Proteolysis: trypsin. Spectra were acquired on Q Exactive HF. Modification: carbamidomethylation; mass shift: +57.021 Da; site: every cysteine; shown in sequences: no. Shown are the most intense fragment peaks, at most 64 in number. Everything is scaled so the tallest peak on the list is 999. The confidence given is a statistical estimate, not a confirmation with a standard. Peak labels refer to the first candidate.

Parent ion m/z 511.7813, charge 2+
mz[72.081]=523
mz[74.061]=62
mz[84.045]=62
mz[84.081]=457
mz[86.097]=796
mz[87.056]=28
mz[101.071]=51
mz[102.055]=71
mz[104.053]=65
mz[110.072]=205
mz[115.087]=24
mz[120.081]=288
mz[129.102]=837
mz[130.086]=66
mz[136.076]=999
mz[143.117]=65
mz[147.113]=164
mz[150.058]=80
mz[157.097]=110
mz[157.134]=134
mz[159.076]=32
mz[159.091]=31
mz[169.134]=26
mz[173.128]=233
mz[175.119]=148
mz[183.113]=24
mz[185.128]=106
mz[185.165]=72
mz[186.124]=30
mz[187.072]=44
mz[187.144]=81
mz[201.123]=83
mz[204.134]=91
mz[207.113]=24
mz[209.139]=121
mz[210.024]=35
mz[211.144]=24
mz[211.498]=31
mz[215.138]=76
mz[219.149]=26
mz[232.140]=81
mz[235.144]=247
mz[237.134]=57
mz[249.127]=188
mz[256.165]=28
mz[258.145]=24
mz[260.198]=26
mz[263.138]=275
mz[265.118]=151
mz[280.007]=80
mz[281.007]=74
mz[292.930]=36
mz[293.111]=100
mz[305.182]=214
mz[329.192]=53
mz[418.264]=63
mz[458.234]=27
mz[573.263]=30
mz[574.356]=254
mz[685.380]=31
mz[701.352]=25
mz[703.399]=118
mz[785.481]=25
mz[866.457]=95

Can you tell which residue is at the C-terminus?
K, that is, lysine.

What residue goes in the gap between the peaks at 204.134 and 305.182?
The difference is 101.048, which corresponds to threonine (T), residue mass 101.048.

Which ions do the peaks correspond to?
- imm. Y, 136.08
- a2, 129.10
- imm. L/I, 86.10
- imm. V, 72.08
- imm. K-17, 84.08
- int VY, 263.14
- y6, 574.36
- int VY-28, 235.14
- y3, 305.18
- y1, 147.11
- int YE-28, 265.12
- y7, 703.40
- b2, 157.10
- int YE, 293.11
- y8, 866.46
- y2, 204.13
- int LT-28, 187.14
- int LT, 215.14
- imm. E, 102.06
- y1-17, 130.09
- y4, 418.26
- imm. T, 74.06
- imm. E-18, 84.05
- int EG, 187.07
- int TG, 159.08
- y2-18, 186.12

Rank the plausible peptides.
GVYEGVLTGK, probability 0.99